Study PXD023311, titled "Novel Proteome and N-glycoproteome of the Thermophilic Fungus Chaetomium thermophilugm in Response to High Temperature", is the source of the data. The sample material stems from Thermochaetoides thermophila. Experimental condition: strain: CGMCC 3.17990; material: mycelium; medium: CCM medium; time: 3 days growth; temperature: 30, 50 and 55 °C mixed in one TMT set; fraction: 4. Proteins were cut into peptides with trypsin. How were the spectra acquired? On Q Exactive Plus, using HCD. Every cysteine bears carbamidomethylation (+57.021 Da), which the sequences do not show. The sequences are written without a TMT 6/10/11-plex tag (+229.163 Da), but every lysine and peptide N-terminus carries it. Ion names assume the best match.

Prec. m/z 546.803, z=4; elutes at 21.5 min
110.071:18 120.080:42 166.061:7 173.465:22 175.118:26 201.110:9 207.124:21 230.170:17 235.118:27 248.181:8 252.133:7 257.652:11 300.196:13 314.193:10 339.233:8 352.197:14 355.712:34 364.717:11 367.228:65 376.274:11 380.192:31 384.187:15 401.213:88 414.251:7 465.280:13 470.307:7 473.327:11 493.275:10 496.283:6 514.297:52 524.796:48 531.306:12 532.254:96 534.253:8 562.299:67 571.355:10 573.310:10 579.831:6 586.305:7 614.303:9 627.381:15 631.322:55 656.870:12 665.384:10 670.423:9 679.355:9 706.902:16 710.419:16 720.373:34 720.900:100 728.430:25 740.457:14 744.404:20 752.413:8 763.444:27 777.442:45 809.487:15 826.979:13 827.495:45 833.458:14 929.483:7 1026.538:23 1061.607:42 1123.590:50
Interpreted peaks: y1+ at 175.12, y3+ at 401.21, y3++ at 201.11, y4+ at 532.25, y5+ at 631.32, y6+ at 744.40, y8+ at 929.48, y9+ at 1026.54, y10+ at 1123.59, y10++ at 562.30, y12++ at 679.36, b1+ at 367.23, b2+ at 514.30, b2++ at 257.65, b3+ at 627.38, b3++ at 314.19, b4+ at 728.43, b4++ at 364.72, b5+ at 827.50, b5++ at 414.25, b7+ at 1061.61, b7++ at 531.31, b8++ at 579.83, b10++ at 656.87, b11++ at 720.90, b12++ at 777.44, b13++ at 826.98, y3-NH3+ at 384.19, y13-NH3++ at 720.37, b2-H2O+ at 496.28, b4-H2O+ at 710.42, b4-H2O++ at 355.71, b5-H2O+ at 809.49, a1+ at 339.23, internal PH-CO at 207.12, internal PH at 235.12, internal PPG at 252.13, internal PPGQ at 380.19, internal PPGQL at 493.28, internal PHPPGQ at 614.30, immonium H at 110.07, immonium F at 120.08, cleaved tag at 230.17
ID: HFLTVPHPPGQLVMPER, near certain
Modified residues: only the fixed ones | Monoisotopic mass: 2183.1877 Da | Intensity explained: 81% | Backbone bonds with an ion: 14 of 16 | Protein: Putative ER to golgi transport protein (CTHT_0017030, G0S2F3) | Residues: 743-759 | Taxon: Chaetomium thermophilum